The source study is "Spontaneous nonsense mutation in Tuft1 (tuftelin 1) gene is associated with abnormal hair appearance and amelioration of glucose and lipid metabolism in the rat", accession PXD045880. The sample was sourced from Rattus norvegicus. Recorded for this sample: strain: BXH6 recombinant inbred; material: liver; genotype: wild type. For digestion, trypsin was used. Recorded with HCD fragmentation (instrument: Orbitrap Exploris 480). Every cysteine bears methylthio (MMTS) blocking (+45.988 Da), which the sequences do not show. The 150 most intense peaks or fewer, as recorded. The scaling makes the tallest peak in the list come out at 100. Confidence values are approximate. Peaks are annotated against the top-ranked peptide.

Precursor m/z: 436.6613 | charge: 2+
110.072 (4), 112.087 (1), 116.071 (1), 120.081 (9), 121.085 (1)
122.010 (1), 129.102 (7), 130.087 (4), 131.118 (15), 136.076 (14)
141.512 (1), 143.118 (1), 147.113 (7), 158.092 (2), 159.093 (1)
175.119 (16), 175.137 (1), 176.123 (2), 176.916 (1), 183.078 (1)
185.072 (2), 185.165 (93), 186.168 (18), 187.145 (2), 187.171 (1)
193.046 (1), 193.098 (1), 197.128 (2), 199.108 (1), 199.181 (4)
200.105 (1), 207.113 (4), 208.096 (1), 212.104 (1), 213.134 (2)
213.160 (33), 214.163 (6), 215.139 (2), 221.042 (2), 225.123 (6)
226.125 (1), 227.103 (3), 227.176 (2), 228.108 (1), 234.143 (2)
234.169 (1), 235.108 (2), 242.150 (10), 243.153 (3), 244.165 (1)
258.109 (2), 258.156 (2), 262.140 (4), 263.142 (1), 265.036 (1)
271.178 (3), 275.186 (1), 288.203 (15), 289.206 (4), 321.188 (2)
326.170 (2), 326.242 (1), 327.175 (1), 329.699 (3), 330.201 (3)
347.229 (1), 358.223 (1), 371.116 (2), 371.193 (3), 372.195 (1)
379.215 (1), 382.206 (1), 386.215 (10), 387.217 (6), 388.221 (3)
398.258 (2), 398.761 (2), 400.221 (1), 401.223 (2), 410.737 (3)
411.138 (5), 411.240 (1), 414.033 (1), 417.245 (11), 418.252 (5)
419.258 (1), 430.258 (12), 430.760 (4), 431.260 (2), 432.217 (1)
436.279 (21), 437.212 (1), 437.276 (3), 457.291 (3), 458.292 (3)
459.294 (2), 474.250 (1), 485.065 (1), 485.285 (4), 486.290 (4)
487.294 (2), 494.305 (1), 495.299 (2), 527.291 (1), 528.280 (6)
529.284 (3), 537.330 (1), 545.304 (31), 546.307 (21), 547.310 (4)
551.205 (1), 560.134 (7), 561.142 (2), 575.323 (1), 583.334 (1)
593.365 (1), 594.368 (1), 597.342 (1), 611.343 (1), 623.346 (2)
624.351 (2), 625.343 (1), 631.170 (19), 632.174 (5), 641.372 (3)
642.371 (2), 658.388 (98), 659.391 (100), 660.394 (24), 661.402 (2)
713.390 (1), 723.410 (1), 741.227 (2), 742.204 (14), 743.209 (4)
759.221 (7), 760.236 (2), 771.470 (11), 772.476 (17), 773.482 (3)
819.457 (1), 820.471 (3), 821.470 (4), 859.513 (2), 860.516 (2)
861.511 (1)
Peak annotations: 129.102 = y1-H2O, 130.087 = y1-NH3, 147.113 = y1, 225.123 = b2-NH3, 226.125 = b2-NH3 13C, 242.150 = b2, 243.153 = b2 13C, 262.140 = y2, 263.142 = y2 13C, 371.116 = y6-H2O++, 411.138 = y3, 560.134 = y4, 561.142 = y4 13C, 631.170 = y5, 632.174 = y5 13C, 742.204 = y6-NH3, 743.209 = y6-NH3 13C, 759.221 = y6
Plausible peptides:
1) LQACCDK (90%)
Elemental formula: C32H57N9O11S4
Theoretical neutral mass: 871.3060 Da
Intensity explained: 12%
Backbone bonds with an ion: 6 of 6
Precursor neutral mass: 871.308 Da
Likely interfering peptide: RTQVPEVFLSK, charge 3, m/z 435.25; its peaks: 234.143 = y2, 258.156 = b2, 347.229 = y3, 386.215 = b3, 485.285 = b4, 593.365 = y5, 819.457 = y7